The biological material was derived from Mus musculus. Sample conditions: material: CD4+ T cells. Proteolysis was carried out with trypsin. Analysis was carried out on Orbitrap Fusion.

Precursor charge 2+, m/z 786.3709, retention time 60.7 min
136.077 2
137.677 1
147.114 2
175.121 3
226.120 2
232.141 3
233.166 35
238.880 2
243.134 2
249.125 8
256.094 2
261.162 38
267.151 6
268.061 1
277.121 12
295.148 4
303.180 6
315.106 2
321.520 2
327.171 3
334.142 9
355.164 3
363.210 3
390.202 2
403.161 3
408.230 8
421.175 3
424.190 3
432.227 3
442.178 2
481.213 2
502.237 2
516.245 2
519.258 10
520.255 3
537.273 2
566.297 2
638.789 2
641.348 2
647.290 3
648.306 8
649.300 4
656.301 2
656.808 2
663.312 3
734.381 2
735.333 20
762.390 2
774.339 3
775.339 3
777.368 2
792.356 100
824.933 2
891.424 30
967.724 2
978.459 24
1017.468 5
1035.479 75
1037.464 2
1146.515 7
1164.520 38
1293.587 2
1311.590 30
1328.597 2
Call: LFFEGSVGSESEAGR
Estimated probability: 99%
Mods: none | Formula: C68H102N18O25 | Monoisotopic mass: 1570.7264 Da | Mass error: +0.6 ppm | Protein: Rho family-interacting cell polarization regulator 2 (Ripor2, Q80U16) | Residues: 592-606
Ion assignments: 792.356 y8, 1035.479 y11, 1164.520 y12, 261.162 b2, 233.166 a2, 891.424 y9, 1311.590 y13, 978.459 y10, 735.333 y7, 277.121 internal-FE, 519.258 y5, 334.142 internal-FEG, 249.125 internal-FE-CO, 408.230 b3, 648.306 y6, 1146.515 y12-H2O, 303.180 y3, 267.151 internal-FF-CO, 1017.468 y11-H2O, 295.148 internal-FF, 775.339 y8-NH3, 232.141 y2, 424.190 internal-FFE, 663.312 b6-H2O, 774.339 y8-H2O, 421.175 internal-FEGS, 175.121 y1, 432.227 y4, 647.290 y13-H2O^2, 762.390 b7-H2O, 1293.587 y13-H2O, 656.808 y13^2 isotope, 537.273 b4, 502.237 y5-NH3, 777.368 prec-H2O^2, 656.301 y13^2, 481.213 y10-NH3^2